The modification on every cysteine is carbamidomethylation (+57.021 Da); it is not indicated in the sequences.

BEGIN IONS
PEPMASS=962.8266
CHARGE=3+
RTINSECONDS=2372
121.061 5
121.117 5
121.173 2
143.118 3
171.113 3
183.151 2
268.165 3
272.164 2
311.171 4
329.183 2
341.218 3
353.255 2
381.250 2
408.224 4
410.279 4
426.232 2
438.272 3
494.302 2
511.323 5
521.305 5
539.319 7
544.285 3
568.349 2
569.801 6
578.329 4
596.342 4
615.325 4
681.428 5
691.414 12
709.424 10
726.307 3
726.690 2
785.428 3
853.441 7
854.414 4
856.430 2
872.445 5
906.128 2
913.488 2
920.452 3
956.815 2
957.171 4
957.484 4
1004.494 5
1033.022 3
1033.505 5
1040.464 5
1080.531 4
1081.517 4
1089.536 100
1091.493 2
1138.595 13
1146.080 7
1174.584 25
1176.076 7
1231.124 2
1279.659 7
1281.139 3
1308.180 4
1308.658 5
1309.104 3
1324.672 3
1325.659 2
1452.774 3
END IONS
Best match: GLTGPIGLP[Oxidation]GPAGASGDKGEPGAQGIAGPSGAR
Certainty: highly likely
PTMs: oxidation on P9
Theoretical neutral mass: 2885.4631 Da
Observed mass: 2885.458 Da
Marked peaks: {"y25++": 1089.536, "y27++": 1174.584, "y13+": 1138.595, "b8-H2O+": 691.414, "b8+": 709.424, "y26++": 1146.080, "b6+": 539.319, "y29++": 1279.659, "y13++": 569.801, "b6-H2O+": 521.305, "y30+++": 872.445, "y23++": 1004.494, "a8+": 681.428, "a6+": 511.323, "b7-H2O+": 578.329, "b4-H2O+": 311.171, "y30++": 1308.180, "prec-NH3+++": 957.171, "b7+": 596.342, "b5-H2O+": 408.224, "y7+": 615.325, "y25-H2O++": 1080.531, "y9+": 785.428, "y24++": 1033.022, "y16+": 1452.774, "y6+": 544.285, "a2+": 143.118, "int GPI": 268.165, "b2+": 171.113, "y21++": 920.452, "y15+": 1324.672, "b5+": 426.232, "prec-H2O+++": 956.815, "y28++": 1231.124, "y19++": 856.430, "y31+++": 906.128, "int PIGL": 381.250, "a7+": 568.349, "int PIGLP[Oxidation]": 494.302, "y10+": 913.488, "b3+": 272.164, "b4+": 329.183}

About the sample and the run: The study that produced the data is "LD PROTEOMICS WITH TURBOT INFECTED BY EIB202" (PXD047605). The biological source of the sample is Scophthalmus maximus. Recorded for this sample: material: liver lipid droplets; time: 48 hours post-injection; treatment: PBS injection (control). The protease used was trypsin. Precursors were fragmented using HCD; instrument: Q Exactive HF.